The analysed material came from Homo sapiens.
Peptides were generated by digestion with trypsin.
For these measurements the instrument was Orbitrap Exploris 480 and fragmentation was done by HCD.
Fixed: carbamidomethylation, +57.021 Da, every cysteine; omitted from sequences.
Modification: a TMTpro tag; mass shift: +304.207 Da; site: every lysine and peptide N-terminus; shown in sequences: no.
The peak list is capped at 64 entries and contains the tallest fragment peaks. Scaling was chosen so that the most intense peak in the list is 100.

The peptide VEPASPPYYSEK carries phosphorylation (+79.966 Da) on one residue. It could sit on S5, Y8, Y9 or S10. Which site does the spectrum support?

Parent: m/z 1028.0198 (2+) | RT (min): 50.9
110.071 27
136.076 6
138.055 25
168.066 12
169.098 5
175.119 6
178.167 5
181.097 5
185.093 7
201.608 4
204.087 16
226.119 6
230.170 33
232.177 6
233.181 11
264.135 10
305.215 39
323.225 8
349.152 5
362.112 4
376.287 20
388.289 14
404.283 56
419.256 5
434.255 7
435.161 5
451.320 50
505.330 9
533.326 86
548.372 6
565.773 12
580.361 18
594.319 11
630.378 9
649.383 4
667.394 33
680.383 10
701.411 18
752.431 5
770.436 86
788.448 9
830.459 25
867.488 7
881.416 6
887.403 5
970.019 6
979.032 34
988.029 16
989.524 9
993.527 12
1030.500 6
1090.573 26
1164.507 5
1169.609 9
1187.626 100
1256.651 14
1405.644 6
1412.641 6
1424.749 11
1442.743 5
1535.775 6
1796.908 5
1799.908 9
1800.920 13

S5 is the modified position, so the peptide reads VEPAS(ph)PPYYSEK. With the modification on S5 there is a fit to y5 at 993.527, y6 at 1090.573 and y7 at 1187.626; with it on Y8 there is not. Compatible with y4 at 830.459, y6 at 1090.573 and y7 at 1187.626: S5. Not compatible: Y9. Putting the modification on S5 matches y3 at 667.394, y6 at 1090.573 and y7 at 1187.626; putting it on S10 does not.

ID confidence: 0.99
Peak annotations:
  136.076 Imm-Y
  169.098 int PA
  305.215 cleaved tag
  362.112 int S(ph)PP
  376.287 a1
  404.283 b1
  451.320 y1
  505.330 a2
  533.326 b2
  580.361 y2
  594.319 y7++
  630.378 b3
  649.383 y3-H2O
  667.394 y3
  701.411 b4
  770.436 b5-H3PO4
  830.459 y4
  867.488 b6-H3PO4
  979.032 precursor-H3PO4++
  993.527 y5
  1090.573 y6
  1169.609 y7-H2O
  1187.626 y7
  1256.651 y8-H3PO4
  1424.749 y10-H3PO4